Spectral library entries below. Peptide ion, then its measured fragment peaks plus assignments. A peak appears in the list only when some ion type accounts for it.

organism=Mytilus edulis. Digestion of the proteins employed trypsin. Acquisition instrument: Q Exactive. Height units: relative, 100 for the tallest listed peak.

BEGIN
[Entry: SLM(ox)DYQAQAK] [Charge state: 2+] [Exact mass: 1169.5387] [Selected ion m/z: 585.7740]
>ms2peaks
84.045;34 = immonium Q-NH3
84.081;68 = immonium K-NH3
86.096;65 = immonium L/I
88.039;4 = immonium D
101.071;25 = immonium Q
101.108;3 = immonium K
129.102;100 = y1-H2O
130.086;21 = y1-NH3
136.075;39 = immonium Y
147.112;42 = y1
173.128;69 = a2
201.122;19 = b2
218.149;13 = y2
329.181;6 = y3-NH3
407.154;8 = int. DYQ
417.242;16 = y4
528.280;6 = y5-NH3
708.366;16 = y6
823.387;23 = y7
906.425;19 = y8-CH4SO
970.427;8 = y8
END
Reliability: 99%

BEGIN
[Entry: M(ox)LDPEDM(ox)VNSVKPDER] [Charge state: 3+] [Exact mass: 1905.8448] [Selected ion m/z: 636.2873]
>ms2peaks
175.118;21 = y1
197.127;30 = b2-CH4SO
233.130;48 = a2
261.125;30 = b2
304.160;100 = y2
312.154;26 = b3-CH4SO
342.127;20 = int. DPE
376.151;25 = b3
419.188;4 = y3
457.156;5 = int. DPED
472.740;5 = y8²⁺
489.160;11 = int. PEDM(ox)
499.216;5 = y4-NH3
511.237;5 = y13³⁺
516.238;64 = y4
644.333;35 = y5
653.305;8 = y11²⁺
702.271;5 = int. PEDM(ox)VN
743.404;12 = y6
766.351;26 = y13²⁺
791.863;5 = y14-CH4SO²⁺
823.862;5 = y14²⁺
824.370;9 = y14²⁺ iso1
830.433;26 = y7
927.450;10 = y8-NH3
944.474;40 = y8
1043.552;16 = y9
1305.600;5 = y11
END
Reliability: 99%